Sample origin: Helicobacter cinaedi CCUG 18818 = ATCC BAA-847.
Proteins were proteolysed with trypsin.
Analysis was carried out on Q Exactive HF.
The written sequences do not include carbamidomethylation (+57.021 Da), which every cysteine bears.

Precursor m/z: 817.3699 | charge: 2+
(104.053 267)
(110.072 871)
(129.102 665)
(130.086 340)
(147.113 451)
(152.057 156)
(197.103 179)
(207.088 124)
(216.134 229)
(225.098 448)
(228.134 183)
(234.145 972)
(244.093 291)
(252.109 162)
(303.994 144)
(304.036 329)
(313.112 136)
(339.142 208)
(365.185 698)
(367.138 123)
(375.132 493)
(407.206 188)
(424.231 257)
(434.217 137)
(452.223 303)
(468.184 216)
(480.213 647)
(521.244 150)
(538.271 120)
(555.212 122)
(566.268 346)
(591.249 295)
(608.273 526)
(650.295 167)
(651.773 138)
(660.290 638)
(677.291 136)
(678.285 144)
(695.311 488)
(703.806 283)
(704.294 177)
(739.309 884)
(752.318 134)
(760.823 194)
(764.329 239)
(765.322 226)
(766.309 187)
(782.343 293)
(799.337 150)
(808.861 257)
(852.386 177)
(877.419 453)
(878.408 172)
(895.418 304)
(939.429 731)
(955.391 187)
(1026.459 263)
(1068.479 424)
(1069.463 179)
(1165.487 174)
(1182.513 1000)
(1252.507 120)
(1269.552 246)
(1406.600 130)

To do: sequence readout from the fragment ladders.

The precursor m/z of 817.3699 at charge 2+ translates to a neutral mass of 1632.725 Da.

The y ions, taken from the C-terminus, build up from water plus a proton (19.018):
y1 147.113: +128.095 = K
y2 234.145: +87.032 = S
y3 365.185: +131.040 = M
y4 480.213: +115.028 = D
y5 608.273: +128.060 = Q
y6 739.309: +131.036 = M
y7 852.386: +113.077 = L/I
y8 939.429: +87.043 = S
y9 1068.479: +129.050 = E
y10 1182.513: +114.034 = N
y12 1406.600: +224.087 = a gap, perhaps H + S
Taking the last y ion from MH+ leaves 227.13 = a gap, perhaps A + R, or L/I + N, or Q + V

Reading from the N-terminal end, the b series starts at a proton (1.007):
b2 228.134: +227.127 = a gap, perhaps A + R, or L/I + N, or Q + V
b4 452.223: +224.089 = a gap, perhaps H + S
b5 566.268: +114.045 = N
b6 695.311: +129.043 = E
b7 782.343: +87.032 = S
b8 895.418: +113.075 = L/I
b9 1026.459: +131.041 = M
b11 1269.552: +243.093 = a gap, perhaps D + Q, or E + N, or G + W
How far from the last b ion to MH+ minus water? 346.17 = a gap that this step does not resolve

Combined: <227.127><224.089>NESLMQDMSK. These steps give only the mass of each gap. Read L as L or I.

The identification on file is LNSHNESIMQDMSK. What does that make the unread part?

227.127 = LN (calculated 227.127)
224.089 = SH (calculated 224.091)
Peptide mass: 1632.724 Da (calculated).

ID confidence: confident
Identified fragments:
1182.513  y10
234.145  y2
739.309  y6
110.072  H immonium
939.429  y8
365.185  y3
129.102  y1-H2O
480.213  y4
660.290  y11++
608.273  y5
375.132  internal-MQD
695.311  b6
877.419  b8-H2O
147.113  y1
225.098  internal-SH
1068.479  y9
566.268  b5
130.086  y1-NH3
895.418  b8
452.223  b4
591.249  y5-NH3
782.343  b7
244.093  internal-NE
703.806  y12++
104.053  M immonium
1026.459  b9
424.231  a4
808.861  precursor-NH3++
1269.552  b11
764.329  b7-H2O
216.134  y2-H2O
765.322  b7-NH3
468.184  internal-SHNE
339.142  internal-NSH
760.823  y13++
228.134  b2
197.103  internal-SH-CO
852.386  y7
1165.487  y10-NH3
878.408  b8-NH3
252.109  internal-HN
678.285  b6-NH3
651.773  y11-NH3++
434.217  b4-H2O
677.291  b6-H2O
752.318  y13-NH3++
1406.600  y12
207.088  internal-SH-H2O
538.271  a5